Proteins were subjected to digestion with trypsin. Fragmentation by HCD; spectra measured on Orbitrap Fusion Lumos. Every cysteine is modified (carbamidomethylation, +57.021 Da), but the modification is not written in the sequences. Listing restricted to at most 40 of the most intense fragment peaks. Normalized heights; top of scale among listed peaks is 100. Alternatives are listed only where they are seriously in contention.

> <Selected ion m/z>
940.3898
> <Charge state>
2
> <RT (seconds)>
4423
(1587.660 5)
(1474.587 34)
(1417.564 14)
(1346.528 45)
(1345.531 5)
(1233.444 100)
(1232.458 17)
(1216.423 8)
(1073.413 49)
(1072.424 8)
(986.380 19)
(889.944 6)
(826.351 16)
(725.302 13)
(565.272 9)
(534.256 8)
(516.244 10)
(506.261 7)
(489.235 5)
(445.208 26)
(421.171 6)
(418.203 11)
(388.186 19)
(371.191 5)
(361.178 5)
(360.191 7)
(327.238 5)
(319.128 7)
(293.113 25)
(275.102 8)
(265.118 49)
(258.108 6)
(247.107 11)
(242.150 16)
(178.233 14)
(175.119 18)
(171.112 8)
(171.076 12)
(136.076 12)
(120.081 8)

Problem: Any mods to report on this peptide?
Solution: Yes, the following: deamidation on Q15.

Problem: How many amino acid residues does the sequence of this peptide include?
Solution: Length: 16 residues.

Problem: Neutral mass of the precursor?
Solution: 1878.765 Da; that is (m/z − 1.00728) times 2.

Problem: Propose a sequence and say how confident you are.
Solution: EYLGAICSCTCFGGQ[+0.9840]R
Confidence: good

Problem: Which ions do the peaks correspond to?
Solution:
immonium F	120.081
immonium Y	136.076
int(LG)	171.112
y1	175.119
int(LGA)	242.150
a2	265.118
b2-18	275.102
b2	293.113
b3-18	388.186
y4	418.203
b4-18	445.208
a5	506.261
b5-18	516.244
b5	534.256
y5	565.272
y6	725.302
y7	826.351
y8	986.380
y9	1073.413
y10-17	1216.423
y10	1233.444
y11	1346.528
y12	1417.564
y13	1474.587
y14	1587.660